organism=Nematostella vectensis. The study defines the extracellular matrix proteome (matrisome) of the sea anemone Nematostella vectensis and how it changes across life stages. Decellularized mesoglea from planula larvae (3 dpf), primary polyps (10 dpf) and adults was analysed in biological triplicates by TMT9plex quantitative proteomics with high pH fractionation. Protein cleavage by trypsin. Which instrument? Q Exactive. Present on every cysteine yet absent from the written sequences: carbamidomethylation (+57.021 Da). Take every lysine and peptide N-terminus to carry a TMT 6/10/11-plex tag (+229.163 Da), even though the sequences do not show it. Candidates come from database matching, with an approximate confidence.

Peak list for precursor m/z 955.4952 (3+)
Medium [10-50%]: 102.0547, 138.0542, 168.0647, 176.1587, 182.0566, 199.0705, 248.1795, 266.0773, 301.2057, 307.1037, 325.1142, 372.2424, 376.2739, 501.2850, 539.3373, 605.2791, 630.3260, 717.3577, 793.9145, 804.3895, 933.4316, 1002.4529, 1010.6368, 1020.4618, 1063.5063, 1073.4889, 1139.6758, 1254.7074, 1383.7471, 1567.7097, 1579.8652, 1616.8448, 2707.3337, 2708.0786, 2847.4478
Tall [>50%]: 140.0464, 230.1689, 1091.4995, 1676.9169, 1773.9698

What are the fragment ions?
376.2739: y(1) +K
539.3373: y(2) +Y
1010.6368: y(4) +NK
1139.6758: y(5) +E
1254.7074: y(6) +D
1383.7471: y(7) +E
1579.8652: y(9) +PV
1676.9169: y(10) +P
1773.9698: y(11) +P
301.2057: b(1) +A
372.2424: b(2) +A
501.2850: b(3) +E
630.3260: b(4) +E
717.3577: b(5) +S
804.3895: b(6) +S
933.4316: b(7) +E
1020.4618: b(8) +S
1091.4995: b(9) +A
1002.4529: b(8)-H2O
1073.4889: b(9)-H2O
1063.5063: a(9)
102.0547: E immonium
230.1689: cleaved tag

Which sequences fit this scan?
AAEESSESAPPPVEDENKYK
How sure: 0.99

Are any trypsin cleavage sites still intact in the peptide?
Total missed: 1 (after K18).

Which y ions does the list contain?
y1, y2, y4, y5, y6, y7, y9, y10 and y11.